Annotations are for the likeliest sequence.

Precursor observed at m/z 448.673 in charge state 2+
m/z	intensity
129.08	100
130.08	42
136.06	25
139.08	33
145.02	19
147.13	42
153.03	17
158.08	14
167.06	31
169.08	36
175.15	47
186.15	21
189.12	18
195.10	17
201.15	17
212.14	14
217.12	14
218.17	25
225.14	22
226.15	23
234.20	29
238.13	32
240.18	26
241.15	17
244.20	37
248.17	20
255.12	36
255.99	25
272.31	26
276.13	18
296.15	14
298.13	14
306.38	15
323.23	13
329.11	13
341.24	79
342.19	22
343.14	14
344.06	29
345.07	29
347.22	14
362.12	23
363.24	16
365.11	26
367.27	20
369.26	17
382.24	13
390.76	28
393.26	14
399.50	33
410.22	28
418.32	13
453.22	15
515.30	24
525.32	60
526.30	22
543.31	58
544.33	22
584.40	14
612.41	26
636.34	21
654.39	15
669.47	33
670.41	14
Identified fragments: 129.08 (y1-H2O); 145.02 (b2); 147.13 (y1); 226.15 (y2-H2O); 244.20 (y2); 323.23 (y3-H2O); 341.24 (y3); 399.50 (p-H3PO4(2+)); 410.22 (y4-H3PO4); 525.32 (y5-H3PO4); 526.30 (y5-H3PO4 M+1); 654.39 (y6-H3PO4)
First choice: GSEDS(ph)PPK (confidence 0.50); GS(ph)EDSPPK (confidence 0.45)
The peaks do not settle the modification site.

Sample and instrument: The sample originates from Mus musculus. The mass spectrometer used for acquisition was Orbitrap Fusion Lumos. Expect fragment mass errors of up to 0.5 m/z.